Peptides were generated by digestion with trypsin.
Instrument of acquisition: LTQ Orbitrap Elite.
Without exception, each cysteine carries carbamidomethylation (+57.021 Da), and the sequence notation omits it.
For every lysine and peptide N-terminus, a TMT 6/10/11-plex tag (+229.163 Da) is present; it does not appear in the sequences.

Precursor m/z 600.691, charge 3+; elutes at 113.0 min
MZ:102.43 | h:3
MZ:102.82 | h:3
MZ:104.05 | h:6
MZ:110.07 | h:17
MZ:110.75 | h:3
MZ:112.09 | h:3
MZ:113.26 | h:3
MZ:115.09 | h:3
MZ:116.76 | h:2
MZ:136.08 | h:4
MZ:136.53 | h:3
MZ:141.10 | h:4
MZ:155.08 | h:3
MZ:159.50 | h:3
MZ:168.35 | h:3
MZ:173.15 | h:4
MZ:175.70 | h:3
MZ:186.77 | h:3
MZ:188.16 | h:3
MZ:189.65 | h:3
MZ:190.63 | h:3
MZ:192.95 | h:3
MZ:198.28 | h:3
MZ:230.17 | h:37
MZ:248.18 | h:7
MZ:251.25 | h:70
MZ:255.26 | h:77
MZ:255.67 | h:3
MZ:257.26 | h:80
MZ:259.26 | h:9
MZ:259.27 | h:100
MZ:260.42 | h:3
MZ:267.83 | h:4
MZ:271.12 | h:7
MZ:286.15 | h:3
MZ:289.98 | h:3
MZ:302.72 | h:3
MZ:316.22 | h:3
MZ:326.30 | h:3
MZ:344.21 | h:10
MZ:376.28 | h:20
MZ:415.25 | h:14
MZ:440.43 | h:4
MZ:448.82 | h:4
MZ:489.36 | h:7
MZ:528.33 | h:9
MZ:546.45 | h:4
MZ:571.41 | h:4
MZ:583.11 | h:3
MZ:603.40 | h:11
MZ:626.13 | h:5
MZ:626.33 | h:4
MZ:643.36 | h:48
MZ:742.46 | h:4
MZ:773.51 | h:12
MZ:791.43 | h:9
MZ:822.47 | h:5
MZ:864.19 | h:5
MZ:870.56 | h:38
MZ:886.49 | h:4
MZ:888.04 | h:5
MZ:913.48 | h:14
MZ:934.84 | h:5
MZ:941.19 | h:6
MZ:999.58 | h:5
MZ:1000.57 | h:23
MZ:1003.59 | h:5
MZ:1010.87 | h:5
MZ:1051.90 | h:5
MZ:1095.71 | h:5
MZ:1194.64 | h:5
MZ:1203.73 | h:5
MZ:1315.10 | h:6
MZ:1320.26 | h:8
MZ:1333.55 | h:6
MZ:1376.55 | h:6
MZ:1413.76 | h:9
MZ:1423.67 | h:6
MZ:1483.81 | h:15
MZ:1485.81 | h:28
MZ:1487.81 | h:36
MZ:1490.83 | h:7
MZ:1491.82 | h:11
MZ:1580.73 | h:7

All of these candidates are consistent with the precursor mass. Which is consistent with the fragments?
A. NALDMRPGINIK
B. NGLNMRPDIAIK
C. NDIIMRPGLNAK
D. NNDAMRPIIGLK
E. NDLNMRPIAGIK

A

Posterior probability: 0.99
Fragment ions:
376.28 y1 +K
489.36 y2 +I
603.40 y3 +N
773.51 y5 +GI
870.56 y6 +P
344.21 b1 +N
415.25 b2 +A
528.33 b3 +L
643.36 b4 +D
626.33 b4-NH3
913.48 b6-NH3
316.22 a1
104.05 M immonium
112.09 R-NH3 immonium
230.17 cleaved tag